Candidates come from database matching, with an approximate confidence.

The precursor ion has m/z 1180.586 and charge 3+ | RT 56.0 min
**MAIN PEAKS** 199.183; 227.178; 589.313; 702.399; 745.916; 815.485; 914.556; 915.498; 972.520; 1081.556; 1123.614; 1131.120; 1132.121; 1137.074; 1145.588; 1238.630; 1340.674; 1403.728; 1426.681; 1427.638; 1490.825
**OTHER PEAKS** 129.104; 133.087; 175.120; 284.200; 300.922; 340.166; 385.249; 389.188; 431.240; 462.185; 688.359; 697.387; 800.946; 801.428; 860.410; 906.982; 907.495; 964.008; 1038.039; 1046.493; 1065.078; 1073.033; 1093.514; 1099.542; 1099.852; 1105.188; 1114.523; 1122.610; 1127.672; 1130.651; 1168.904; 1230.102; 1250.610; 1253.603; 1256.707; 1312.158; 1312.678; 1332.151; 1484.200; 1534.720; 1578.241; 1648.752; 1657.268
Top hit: LIGTSTDGDGFWQSMNPNQPHENVVILGTGGAAR
Confidence in the match: firm, 99%
Elemental formula: C152H235N45O51S | Matched intensity: 76% | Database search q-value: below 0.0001
Ion assignments:
| m/z | ion |
|---|---|
| 175.120 | y1 |
| 199.183 | a2 |
| 227.178 | b2 |
| 284.200 | b3 |
| 340.166 | internal-PNQ |
| 385.249 | b4 |
| 431.240 | y5 |
| 589.313 | y7 |
| 688.359 | b7 |
| 697.387 | y14(2+) |
| 702.399 | y8 |
| 745.916 | y15(2+) |
| 800.946 | y16-H2O(2+) |
| 801.428 | y16-NH3(2+) |
| 815.485 | y9 |
| 860.410 | b9 |
| 906.982 | y18-NH3(2+) |
| 914.556 | y10 |
| 915.498 | y18(2+) |
| 964.008 | y19-NH3(2+) |
| 972.520 | y19(2+) |
| 1038.039 | y20(2+) |
| 1046.493 | b11-H2O |
| 1073.033 | y21-NH3(2+) |
| 1081.556 | y21(2+) |
| 1105.188 | y32(3+) |
| 1127.672 | y12 |
| 1137.074 | y22-NH3(2+) |
| 1145.588 | y22(2+) |
| 1230.102 | y23-NH3(2+) |
| 1238.630 | y23(2+) |
| 1256.707 | y13 |
| 1312.158 | y24(2+) |
| 1332.151 | y25-NH3(2+) |
| 1340.674 | y25(2+) |
| 1426.681 | y27(2+) |
| 1484.200 | y28(2+) |
| 1490.825 | y15 |
| 1534.720 | y29(2+) |
| 1578.241 | y30(2+) |
| 1648.752 | y32-NH3(2+) |
| 1657.268 | y32(2+) |

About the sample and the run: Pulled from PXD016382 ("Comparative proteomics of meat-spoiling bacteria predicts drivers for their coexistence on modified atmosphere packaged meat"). Experimental condition: material: bacterial cells; medium: meat simulation medium; time: exponential growth phase. Enzyme: trypsin. Instrument: Q Exactive HF-X (fragmentation by HCD).